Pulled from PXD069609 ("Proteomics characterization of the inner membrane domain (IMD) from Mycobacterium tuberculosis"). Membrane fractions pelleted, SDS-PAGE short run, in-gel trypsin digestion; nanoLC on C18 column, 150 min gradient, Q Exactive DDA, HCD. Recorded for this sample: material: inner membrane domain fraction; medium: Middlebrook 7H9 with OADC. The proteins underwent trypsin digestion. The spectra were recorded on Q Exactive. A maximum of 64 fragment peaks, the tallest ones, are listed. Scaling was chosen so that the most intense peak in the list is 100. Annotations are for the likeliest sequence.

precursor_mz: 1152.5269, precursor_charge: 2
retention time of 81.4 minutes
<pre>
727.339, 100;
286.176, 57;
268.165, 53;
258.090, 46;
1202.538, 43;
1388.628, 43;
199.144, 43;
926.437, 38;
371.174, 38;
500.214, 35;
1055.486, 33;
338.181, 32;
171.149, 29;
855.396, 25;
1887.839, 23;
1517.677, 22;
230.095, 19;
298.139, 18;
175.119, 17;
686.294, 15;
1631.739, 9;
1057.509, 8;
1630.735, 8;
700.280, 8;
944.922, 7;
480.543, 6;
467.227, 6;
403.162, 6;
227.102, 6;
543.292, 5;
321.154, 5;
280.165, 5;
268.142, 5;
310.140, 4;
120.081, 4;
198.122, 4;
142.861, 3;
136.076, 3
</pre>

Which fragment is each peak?
175.119: y1
338.181: y2
467.227: y3
727.339: y5
855.396: y6
926.437: y7
1055.486: y8
1202.538: y9
1388.628: y10
1517.677: y11
1630.735: y12
1887.839: y14
199.144: b2
286.176: b3
321.154: y2-NH3
686.294: y10-NH3++
268.165: b3-H2O
171.149: a2
230.095: internal PC(+57.02)-CO
258.090: internal PC(+57.02)
371.174: internal PC(+57.02)L
403.162: internal C(+57.02)LE
500.214: internal PC(+57.02)LE
120.081: immonium F
136.076: immonium Y
1631.739: y12 iso1

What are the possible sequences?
{"VVSMPC(+57.02)LEWFEAQPYEYR": "99%"}

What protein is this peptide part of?
Transketolase (tkt, P9WG25), residues 615 to 632.

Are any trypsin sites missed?
No.

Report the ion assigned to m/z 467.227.
m/z 467.227 = y3; the last 3 residues (EYR), charge 1+.